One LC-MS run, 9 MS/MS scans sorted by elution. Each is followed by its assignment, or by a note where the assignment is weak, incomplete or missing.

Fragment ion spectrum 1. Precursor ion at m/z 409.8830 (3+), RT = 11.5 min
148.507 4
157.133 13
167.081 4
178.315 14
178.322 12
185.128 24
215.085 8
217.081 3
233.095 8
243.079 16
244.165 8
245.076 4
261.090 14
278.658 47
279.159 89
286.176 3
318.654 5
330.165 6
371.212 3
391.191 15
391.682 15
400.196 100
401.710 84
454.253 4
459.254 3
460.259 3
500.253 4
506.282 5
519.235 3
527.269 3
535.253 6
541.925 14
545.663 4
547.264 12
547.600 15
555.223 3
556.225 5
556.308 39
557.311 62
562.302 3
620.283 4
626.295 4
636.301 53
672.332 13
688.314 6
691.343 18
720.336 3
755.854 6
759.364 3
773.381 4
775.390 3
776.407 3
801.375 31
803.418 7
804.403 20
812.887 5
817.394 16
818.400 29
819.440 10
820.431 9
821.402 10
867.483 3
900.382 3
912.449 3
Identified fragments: no ion series assigned
Leading candidate: no peptide assigned

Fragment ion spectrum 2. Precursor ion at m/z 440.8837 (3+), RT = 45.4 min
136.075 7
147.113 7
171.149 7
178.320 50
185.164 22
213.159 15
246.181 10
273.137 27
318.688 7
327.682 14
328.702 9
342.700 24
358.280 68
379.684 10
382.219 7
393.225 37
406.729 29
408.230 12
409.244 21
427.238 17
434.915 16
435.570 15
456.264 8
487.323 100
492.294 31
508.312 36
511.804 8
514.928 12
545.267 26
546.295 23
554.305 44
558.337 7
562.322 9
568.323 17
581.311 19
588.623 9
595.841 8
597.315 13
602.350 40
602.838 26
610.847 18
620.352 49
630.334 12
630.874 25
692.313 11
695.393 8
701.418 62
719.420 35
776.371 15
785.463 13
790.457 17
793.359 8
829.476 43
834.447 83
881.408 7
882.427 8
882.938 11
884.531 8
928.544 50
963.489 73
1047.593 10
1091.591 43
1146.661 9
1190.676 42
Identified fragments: no ion series assigned
Leading candidate: no reliable match

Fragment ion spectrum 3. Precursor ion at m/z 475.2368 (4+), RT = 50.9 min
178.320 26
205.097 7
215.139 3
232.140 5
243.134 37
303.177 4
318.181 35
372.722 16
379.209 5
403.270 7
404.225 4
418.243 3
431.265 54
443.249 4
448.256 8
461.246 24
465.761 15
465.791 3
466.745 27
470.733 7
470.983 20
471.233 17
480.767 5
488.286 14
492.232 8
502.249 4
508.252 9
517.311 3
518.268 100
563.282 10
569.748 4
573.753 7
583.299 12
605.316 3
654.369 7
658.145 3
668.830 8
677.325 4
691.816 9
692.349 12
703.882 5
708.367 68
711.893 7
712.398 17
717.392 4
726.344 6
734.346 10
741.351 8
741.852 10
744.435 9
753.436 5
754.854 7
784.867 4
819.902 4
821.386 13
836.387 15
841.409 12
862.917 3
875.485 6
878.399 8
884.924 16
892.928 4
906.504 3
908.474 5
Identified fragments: no ion series assigned
Leading candidate: unknown

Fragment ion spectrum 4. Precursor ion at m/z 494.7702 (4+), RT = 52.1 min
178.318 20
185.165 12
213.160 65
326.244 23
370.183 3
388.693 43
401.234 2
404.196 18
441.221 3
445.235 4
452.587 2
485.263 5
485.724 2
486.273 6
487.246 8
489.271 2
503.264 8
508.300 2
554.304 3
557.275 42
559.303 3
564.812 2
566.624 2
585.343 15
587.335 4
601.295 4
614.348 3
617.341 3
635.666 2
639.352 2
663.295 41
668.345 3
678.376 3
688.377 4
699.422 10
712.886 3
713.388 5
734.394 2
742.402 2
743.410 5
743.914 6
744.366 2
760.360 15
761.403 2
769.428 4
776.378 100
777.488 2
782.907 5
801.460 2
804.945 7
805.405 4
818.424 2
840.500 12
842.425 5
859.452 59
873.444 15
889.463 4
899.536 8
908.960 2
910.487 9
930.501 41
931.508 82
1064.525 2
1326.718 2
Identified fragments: no ion series assigned
Leading candidate: unknown
Some peaks fit a peptide that may have been co-isolated: VLIC(+57.02)VPC(+57.02)K/2 at m/z 494.77, with b2 = 213.160; b3 = 326.244; y3 = 404.196; b4 = 486.273; y4 = 503.264; b5 = 585.343; y5 = 663.295; y6 = 776.378; b7 = 842.425; y7 = 889.463

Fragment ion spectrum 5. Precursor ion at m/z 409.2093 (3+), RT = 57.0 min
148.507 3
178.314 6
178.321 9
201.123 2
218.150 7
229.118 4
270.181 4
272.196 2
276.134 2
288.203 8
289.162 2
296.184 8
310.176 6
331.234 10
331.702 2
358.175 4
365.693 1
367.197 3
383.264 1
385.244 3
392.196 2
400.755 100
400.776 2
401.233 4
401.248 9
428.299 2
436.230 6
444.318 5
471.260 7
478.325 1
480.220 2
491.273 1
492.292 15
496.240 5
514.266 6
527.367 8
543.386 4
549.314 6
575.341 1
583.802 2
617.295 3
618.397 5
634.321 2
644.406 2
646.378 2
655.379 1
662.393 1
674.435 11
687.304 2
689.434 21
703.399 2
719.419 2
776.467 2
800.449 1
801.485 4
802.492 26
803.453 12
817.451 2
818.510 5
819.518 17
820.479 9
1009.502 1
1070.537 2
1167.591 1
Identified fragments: no ion series assigned
Leading candidate: unidentified
Some peaks fit a peptide that may have been co-isolated: VGIIFGGR/2 at m/z 409.75, with b3 = 270.181; y3 = 289.162; b4 = 383.264; y4 = 436.230; y5 = 549.314; y7 = 719.419

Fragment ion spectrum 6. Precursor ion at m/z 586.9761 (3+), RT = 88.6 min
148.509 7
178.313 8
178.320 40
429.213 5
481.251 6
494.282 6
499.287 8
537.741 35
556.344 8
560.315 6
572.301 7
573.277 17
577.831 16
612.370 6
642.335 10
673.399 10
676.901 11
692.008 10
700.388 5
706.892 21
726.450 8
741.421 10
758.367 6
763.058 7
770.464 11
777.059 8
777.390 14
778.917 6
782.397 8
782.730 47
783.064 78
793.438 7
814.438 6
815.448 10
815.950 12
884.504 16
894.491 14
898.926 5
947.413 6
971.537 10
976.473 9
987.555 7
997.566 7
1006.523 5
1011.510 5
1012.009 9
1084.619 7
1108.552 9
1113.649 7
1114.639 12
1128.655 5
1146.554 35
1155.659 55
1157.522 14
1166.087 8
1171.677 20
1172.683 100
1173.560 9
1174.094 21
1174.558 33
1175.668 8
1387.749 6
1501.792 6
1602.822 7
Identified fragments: z8 = 894.491; z12²⁺ = 706.892; z14²⁺ +SG = 778.917; z15²⁺ +A = 814.438; c10 = 1108.552; y4-NH3 = 481.251
Leading candidate: DASGNYLKEILGVSHR
Confidence: 0.45
Other contenders: n/a
Another precursor seems to contribute: AISNLLSNAIR/2 at m/z 586.34, with b5 = 499.287; y5 = 560.315; b6 = 612.370; y6 = 673.399; y9 = 987.555; b10 = 997.566

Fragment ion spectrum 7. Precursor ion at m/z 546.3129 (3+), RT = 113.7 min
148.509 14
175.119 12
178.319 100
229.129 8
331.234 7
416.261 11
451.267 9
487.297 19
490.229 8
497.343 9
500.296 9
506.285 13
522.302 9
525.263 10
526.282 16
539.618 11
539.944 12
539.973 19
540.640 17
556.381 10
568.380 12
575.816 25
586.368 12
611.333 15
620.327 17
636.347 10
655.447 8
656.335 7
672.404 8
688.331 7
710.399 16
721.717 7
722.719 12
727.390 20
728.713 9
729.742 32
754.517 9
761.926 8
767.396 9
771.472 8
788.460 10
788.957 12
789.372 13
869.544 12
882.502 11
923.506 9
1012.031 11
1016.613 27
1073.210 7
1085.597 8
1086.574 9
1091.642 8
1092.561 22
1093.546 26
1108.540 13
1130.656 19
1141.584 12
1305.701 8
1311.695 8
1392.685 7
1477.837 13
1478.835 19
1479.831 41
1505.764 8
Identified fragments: y1 +R = 175.119; y3 +IQ = 416.261; y4 +A = 487.297; y5 +V = 586.368; y9 = 1086.574; z10 = 1141.584; z12 +LG = 1311.695; c5 = 497.343; c6 +A = 568.380; c9 +GQE = 882.502; c14 = 1479.831
Leading candidate: LPVLGAGQEWVAIQR
Confidence: 0.85
Other contenders: n/a

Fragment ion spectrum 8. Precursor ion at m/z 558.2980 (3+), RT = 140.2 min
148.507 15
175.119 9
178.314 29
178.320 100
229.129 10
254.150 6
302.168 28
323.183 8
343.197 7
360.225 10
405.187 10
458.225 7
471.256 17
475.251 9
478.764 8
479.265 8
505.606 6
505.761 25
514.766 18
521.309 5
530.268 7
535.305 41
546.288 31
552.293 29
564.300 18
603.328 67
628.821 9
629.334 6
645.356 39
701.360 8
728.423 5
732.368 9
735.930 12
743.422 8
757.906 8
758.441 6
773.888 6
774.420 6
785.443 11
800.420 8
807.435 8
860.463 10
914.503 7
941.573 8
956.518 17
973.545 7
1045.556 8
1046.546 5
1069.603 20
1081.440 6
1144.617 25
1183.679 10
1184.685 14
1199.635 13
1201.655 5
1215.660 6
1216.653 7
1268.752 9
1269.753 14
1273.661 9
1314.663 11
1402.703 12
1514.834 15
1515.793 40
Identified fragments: y1 +R = 175.119; y4 +EEL = 546.288; y5 +V = 645.356; y5²⁺ = 323.183; y6 +L = 758.441; y11 = 1215.660; y13²⁺ +AD = 701.360; y14²⁺ +L = 757.906; y14³⁺ = 505.606; z4 = 530.268; z5 +V = 629.334; z8 +ATL = 914.503; z11 +GVE = 1199.635; z12 +D = 1314.663; z15²⁺ +TLA = 800.420; b4 = 343.197; b5 +D = 458.225; c4 = 360.225; c5 +D = 475.251; c11 = 1045.556; c12 +V = 1144.617; c13 +E = 1273.661; c14 +E = 1402.703; c15 +L = 1515.793; b3-H2O = 254.150; precursor-H2O³⁺ = 552.293; y11 M+1 = 1216.653
Leading candidate: GTLADGVEATLVEELR
Confidence: 0.99
Other contenders: n/a

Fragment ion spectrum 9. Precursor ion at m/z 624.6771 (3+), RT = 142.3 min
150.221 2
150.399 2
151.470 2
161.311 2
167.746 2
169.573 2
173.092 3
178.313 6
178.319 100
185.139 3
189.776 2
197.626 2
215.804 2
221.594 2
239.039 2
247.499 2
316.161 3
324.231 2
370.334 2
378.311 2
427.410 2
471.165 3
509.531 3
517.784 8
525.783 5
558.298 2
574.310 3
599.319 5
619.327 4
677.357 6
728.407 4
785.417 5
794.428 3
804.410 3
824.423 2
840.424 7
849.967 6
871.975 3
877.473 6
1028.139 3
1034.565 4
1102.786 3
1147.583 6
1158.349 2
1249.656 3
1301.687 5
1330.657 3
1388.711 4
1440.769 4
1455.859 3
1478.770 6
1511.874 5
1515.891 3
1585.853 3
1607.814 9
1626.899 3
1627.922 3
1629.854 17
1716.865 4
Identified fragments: no ion series assigned
Leading candidate: no reliable match

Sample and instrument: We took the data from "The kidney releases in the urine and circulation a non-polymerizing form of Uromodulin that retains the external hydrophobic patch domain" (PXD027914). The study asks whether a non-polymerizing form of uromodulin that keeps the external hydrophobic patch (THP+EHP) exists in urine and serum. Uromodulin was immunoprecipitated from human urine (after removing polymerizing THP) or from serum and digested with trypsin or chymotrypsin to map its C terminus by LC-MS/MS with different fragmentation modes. Sample details: organism: Homo sapiens; method: Orbitrap Fusion Lumos, trypsin digest, EThcD. Digestion: trypsin. The technique used to fragment the peptides was EThcD.